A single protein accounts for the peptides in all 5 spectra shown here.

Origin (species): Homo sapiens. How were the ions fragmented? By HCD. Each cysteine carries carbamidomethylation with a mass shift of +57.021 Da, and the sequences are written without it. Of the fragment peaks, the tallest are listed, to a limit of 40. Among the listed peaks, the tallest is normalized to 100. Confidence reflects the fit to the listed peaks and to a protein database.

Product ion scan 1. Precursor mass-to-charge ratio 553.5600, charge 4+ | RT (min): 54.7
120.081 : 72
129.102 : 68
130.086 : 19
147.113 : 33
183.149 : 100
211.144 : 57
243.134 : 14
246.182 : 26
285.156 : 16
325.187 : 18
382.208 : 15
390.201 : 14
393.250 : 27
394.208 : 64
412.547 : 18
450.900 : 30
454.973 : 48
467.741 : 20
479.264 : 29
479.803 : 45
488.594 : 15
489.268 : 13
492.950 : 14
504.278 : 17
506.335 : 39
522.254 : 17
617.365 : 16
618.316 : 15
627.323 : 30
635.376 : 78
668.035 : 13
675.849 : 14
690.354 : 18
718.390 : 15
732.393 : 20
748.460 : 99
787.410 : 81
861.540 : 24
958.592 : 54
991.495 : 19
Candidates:
#1 PLNGLKEEDKEPLIELFVK (0.90)
Ion assignments: {"147.113": "y1", "246.182": "y2", "393.250": "y3", "506.335": "y4", "635.376": "y5", "748.460": "y6", "861.540": "y7", "958.592": "y8", "479.803": "y8^2+", "211.144": "b2", "325.187": "b3", "382.208": "b4", "627.323": "b11^2+", "675.849": "b12^2+", "450.900": "b12^3+", "732.393": "b13^2+", "488.594": "b13^3+", "129.102": "y1-H2O", "130.086": "y1-NH3", "617.365": "y5-H2O", "618.316": "b11-H2O^2+", "183.149": "a2", "243.134": "internal IE", "285.156": "internal LNG", "390.201": "internal ELF", "489.268": "internal ELFV", "120.081": "Imm-F"}

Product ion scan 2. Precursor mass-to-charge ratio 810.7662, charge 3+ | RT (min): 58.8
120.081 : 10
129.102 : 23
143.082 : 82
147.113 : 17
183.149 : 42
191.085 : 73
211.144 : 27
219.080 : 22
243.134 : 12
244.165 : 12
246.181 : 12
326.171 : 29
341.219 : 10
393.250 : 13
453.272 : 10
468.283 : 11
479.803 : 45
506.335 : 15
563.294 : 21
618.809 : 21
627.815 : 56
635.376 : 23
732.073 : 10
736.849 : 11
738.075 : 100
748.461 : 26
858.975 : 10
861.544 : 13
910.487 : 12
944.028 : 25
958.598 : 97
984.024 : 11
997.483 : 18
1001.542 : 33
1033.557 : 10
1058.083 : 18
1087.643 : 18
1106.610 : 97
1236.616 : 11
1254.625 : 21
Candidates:
#1 SMPLN[+0.9840]GLKEEDKEPLIELFVK (0.99)
Ion assignments: {"147.113": "y1", "246.181": "y2", "393.250": "y3", "506.335": "y4", "635.376": "y5", "748.461": "y6", "861.544": "y7", "958.598": "y8", "479.803": "y8^2+", "1087.643": "y9", "858.975": "y14^2+", "944.028": "y16^2+", "1001.542": "y17^2+", "1058.083": "y18^2+", "1106.610": "y19^2+", "738.075": "y19^3+", "219.080": "b2", "736.849": "b13^2+", "129.102": "y1-H2O", "191.085": "a2", "183.149": "internal PL-CO", "211.144": "internal PL", "243.134": "internal IE", "326.171": "internal PLN[+0.9840]", "453.272": "internal EPLI", "468.283": "internal KEPL", "120.081": "Imm-F"}

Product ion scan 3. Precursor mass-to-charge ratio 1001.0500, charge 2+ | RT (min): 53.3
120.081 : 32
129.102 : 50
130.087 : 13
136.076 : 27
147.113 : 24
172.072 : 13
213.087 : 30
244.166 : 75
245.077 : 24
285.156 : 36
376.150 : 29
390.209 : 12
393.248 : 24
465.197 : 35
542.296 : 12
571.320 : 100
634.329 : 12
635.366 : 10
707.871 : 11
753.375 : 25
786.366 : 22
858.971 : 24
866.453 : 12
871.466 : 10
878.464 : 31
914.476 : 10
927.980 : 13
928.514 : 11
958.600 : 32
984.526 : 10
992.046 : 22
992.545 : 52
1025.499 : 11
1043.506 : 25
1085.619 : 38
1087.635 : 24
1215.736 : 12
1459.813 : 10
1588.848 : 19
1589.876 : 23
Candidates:
#1 NGLKEEDKEPLIELFVK (0.99)
Ion assignments: {"147.113": "y1", "393.248": "y3", "635.366": "y5", "958.600": "y8", "1087.635": "y9", "1215.736": "y10", "1459.813": "y12", "1588.848": "y13", "858.971": "y14^2+", "172.072": "b2", "285.156": "b3", "542.296": "b5", "786.366": "b7", "914.476": "b8", "1043.506": "b9", "878.464": "b15^2+", "927.980": "b16^2+", "129.102": "y1-H2O", "130.087": "y1-NH3", "1025.499": "b9-H2O", "992.046": "parent-H2O^2+", "992.545": "parent-NH3^2+", "245.077": "internal ED", "120.081": "Imm-F"}

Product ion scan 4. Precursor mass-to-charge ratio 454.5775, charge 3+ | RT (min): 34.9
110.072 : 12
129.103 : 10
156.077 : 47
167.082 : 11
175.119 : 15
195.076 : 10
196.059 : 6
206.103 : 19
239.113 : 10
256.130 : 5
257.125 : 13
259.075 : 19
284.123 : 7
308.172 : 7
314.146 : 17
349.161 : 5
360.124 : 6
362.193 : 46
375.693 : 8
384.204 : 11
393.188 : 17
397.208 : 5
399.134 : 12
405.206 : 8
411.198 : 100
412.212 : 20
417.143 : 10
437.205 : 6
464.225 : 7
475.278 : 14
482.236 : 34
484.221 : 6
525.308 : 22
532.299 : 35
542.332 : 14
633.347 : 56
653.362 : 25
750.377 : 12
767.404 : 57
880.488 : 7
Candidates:
#1 KPADLQNLAPGTH (0.99)
Ion assignments: {"156.077": "y1", "257.125": "y2", "314.146": "y3", "411.198": "y4", "206.103": "y4^2+", "482.236": "y5", "525.308": "b5", "653.362": "b6", "767.404": "b7", "384.204": "b7^2+", "880.488": "b8", "239.113": "y2-H2O", "393.188": "y4-H2O", "464.225": "y5-H2O", "750.377": "b7-NH3", "375.693": "b7-NH3^2+", "256.130": "internal PGT", "284.123": "internal PAD", "397.208": "internal PADL", "110.072": "Imm-H"}

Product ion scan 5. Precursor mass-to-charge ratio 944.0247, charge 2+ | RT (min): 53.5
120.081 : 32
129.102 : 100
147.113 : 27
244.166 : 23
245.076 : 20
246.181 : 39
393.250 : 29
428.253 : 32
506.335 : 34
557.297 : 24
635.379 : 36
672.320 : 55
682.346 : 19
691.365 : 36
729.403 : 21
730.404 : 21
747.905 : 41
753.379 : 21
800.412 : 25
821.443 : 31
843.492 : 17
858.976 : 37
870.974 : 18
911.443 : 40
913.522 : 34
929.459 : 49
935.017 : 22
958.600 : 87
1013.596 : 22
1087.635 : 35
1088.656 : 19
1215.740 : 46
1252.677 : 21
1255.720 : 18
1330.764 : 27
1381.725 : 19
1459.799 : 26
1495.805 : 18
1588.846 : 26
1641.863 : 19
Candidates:
#1 GLKEEDKEPLIELFVK (0.99)
Ion assignments: {"147.113": "y1", "246.181": "y2", "393.250": "y3", "506.335": "y4", "635.379": "y5", "958.600": "y8", "1087.635": "y9", "1215.740": "y10", "1330.764": "y11", "1459.799": "y12", "730.404": "y12^2+", "1588.846": "y13", "858.976": "y14^2+", "428.253": "b4", "557.297": "b5", "672.320": "b6", "800.412": "b7", "929.459": "b8", "1252.677": "b11", "1381.725": "b12", "691.365": "b12^2+", "747.905": "b13^2+", "1641.863": "b14", "821.443": "b14^2+", "870.974": "b15^2+", "129.102": "y1-H2O", "911.443": "b8-H2O", "935.017": "parent-H2O^2+", "245.076": "internal ED", "120.081": "Imm-F"}

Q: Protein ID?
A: Chloride intracellular channel protein 4 (CLIC4, Q9Y696).

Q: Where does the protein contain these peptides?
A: SMPLNGLKEEDKEPLIELFVK (4-24), PLNGLKEEDKEPLIELFVK (6-24), NGLKEEDKEPLIELFVK (8-24), GLKEEDKEPLIELFVK (9-24), KPADLQNLAPGTH (62-74).

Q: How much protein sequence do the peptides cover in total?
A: 34 of 253 residues; coverage 13%.